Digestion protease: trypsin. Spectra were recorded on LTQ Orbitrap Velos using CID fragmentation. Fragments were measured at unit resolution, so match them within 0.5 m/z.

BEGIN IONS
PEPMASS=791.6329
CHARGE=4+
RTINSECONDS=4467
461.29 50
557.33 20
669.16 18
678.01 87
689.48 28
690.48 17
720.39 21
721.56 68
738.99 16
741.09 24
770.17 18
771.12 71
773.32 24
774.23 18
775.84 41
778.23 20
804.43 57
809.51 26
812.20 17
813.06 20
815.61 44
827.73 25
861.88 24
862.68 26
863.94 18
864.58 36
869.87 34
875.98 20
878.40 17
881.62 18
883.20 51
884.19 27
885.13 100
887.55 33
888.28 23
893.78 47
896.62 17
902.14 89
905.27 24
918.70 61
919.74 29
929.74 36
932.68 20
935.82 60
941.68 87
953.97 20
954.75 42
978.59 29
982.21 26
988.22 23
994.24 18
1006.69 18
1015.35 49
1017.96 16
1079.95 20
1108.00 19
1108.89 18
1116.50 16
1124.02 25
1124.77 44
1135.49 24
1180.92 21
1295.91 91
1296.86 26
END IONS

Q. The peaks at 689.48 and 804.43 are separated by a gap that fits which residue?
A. The difference is 114.95, which corresponds to aspartate (D), residue mass 115.03.

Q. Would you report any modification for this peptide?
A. Negative.

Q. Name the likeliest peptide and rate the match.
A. LAETAAYTGAGEFIDIVSGHQDIDDLTQGR
Est. probability: 99%

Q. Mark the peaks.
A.
* 461.29 = y4
* 557.33 = b6
* 678.01 = y12++
* 689.48 = y6
* 720.39 = b7
* 721.56 = y13++
* 771.12 = y14++
* 804.43 = y7
* 815.61 = y23+++
* 827.73 = y15++
* 861.88 = b17++
* 869.87 = y24+++
* 878.40 = b9
* 885.13 = y16++
* 893.78 = y25+++
* 896.62 = b18-H2O++
* 941.68 = y17++
* 1015.35 = y18++
* 1079.95 = y19++
* 1108.00 = y20++
* 1124.02 = b22++
* 1135.49 = b12
* 1180.92 = b23++
* 1295.91 = b25++

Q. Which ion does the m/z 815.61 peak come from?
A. mz=815.61; ion=y23+++; description=the last 23 residues (TGAGEFIDIVSGHQDIDDLTQGR), charge 3+

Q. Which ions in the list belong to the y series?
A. y4, y6, y7, y12, y13, y14, y15, y16, y17, y18, y19, y20, y23, y24 and y25.

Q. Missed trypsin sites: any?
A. No site was missed.

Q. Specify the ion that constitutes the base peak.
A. You are looking at y16++ at m/z 885.13, which corresponds to the last 16 residues (DIVSGHQDIDDLTQGR), charge 2+.